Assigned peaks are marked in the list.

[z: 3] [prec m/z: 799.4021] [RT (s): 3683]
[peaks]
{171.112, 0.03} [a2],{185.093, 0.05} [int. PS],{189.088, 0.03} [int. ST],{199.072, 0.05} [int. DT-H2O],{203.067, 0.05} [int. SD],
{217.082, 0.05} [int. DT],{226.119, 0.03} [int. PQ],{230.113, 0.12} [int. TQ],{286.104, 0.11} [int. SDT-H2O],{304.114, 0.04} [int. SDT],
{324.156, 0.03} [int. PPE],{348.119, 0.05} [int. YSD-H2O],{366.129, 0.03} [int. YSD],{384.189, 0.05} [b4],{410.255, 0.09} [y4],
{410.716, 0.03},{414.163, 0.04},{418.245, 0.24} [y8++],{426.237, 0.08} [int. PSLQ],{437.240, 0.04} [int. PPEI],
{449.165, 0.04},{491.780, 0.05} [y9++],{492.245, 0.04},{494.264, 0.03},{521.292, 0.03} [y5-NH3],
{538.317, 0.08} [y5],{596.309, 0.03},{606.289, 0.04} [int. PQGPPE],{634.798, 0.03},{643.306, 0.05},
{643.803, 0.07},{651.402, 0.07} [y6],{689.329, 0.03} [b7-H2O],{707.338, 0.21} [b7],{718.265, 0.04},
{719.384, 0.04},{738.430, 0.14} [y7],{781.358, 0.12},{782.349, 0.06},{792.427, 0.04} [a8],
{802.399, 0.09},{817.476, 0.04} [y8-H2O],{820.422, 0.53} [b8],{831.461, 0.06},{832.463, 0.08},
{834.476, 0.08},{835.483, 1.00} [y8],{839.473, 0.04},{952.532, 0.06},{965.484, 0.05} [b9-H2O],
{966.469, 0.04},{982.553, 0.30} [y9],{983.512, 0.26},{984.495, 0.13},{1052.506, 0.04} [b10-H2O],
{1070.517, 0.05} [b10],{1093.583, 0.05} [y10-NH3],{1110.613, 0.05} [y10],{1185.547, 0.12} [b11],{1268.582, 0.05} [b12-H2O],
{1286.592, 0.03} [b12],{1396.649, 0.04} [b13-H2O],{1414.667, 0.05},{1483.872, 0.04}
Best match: TPQGPPEIYSDTQFPSLQSTAK(+4.03) [strong, 90%] / PTQGPPEIYSDTQFPSLQSTAK(+4.03) [very weak, 10%]
These differ by one swap of neighbours.
Calculated monoisotopic mass: 2395.1845 Da
Matched intensity: 73%
Backbone bonds with an ion: 12 of 21
Order not fixed by the main ion series: T1-G4, P5-E7, Y9-S10, S19-K22

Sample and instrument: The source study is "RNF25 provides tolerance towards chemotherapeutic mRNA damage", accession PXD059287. Sample species: Homo sapiens. The sample: strain: HAP1; material: cells; dose: 5 µM; time: 4 hours; extract: diGly (ubiquitin remnant) peptide enrichment. The peptides come from proteins digested with trypsin. For these measurements the instrument was Q Exactive Plus and fragmentation was done by HCD.